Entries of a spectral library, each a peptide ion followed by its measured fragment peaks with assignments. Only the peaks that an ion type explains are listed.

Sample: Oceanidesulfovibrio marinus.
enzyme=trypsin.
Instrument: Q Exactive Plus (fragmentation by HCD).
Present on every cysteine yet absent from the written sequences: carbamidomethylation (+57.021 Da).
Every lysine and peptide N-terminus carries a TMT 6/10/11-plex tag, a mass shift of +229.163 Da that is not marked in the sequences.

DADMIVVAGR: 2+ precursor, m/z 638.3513
mass_to_charge 158.092; int 19; id y1-NH3
mass_to_charge 175.119; int 100; id y1
mass_to_charge 230.170; int 61; id tag ion
mass_to_charge 303.177; int 10; id y3
mass_to_charge 531.261; int 12; id b3
mass_to_charge 662.301; int 10; id b4
mass_to_charge 745.439; int 12; id y7
mass_to_charge 775.386; int 11; id b5
mass_to_charge 874.457; int 18; id b6
mass_to_charge 973.526; int 14; id b7
Probability correct: 0.95

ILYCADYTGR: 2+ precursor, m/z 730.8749
mass_to_charge 136.076; int 26; id imm Y
mass_to_charge 158.092; int 11; id y1-NH3
mass_to_charge 175.119; int 30; id y1
mass_to_charge 215.113; int 9; id y2-NH3
mass_to_charge 230.170; int 100; id tag ion
mass_to_charge 315.259; int 30; id a1
mass_to_charge 316.161; int 9; id y3-NH3
mass_to_charge 343.253; int 58; id b1
mass_to_charge 456.338; int 27; id b2
mass_to_charge 496.250; int 75; id y4
mass_to_charge 619.401; int 13; id b3
mass_to_charge 721.869; int 7; id precursor-H2O^2
mass_to_charge 779.429; int 7; id b4
mass_to_charge 842.345; int 10; id y7
mass_to_charge 965.496; int 47; id b6
mass_to_charge 1005.409; int 15; id y8
mass_to_charge 1118.491; int 32; id y9
mass_to_charge 1128.561; int 6; id b7
Probability correct: 0.99